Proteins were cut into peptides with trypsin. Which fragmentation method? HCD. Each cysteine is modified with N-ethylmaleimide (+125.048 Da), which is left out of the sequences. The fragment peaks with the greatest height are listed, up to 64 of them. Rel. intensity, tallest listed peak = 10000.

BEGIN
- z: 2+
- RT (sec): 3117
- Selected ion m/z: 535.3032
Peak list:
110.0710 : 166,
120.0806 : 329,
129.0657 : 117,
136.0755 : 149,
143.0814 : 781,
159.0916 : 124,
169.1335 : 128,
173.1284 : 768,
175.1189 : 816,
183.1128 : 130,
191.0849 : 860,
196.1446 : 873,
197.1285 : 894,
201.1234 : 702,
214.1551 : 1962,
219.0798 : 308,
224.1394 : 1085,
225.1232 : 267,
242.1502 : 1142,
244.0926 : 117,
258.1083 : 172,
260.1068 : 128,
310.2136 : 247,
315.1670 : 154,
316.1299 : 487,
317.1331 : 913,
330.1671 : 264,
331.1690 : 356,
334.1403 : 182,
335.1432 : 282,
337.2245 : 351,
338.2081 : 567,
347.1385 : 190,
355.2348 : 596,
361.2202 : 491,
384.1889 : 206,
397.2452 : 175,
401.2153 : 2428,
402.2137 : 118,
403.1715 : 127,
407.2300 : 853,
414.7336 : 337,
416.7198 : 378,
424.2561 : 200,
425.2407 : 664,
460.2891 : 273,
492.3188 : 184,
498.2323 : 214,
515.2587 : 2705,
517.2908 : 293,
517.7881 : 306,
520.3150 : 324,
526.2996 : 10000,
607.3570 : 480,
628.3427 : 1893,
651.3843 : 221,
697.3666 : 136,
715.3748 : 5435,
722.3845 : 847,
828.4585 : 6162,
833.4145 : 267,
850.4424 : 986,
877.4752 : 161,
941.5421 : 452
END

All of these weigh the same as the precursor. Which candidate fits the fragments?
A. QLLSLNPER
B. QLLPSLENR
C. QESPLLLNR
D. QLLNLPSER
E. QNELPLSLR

Option A, QLLSLNPER.

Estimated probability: 99%
Peak identities: prec-18(2+) = 526.30, y7 = 828.46, y6 = 715.37, y4 = 515.26, y3 = 401.22, a2 = 214.16, y5 = 628.34, b2 = 242.15, b2-18 = 224.14, y1 = 175.12, internal-LS-28 = 173.13, internal-LS = 201.12, b4-17 = 425.24, b3 = 355.23, b3-17 = 338.21, y8 = 941.54, b3-18 = 337.22, y7(2+) = 414.73, b2-17 = 225.12, b6-18 = 651.38, y4-17 = 498.23, y3-17 = 384.19, b4-18 = 424.26, b8-18 = 877.48, internal-SLN = 315.17, y6-18 = 697.37, internal-LS-18 = 183.11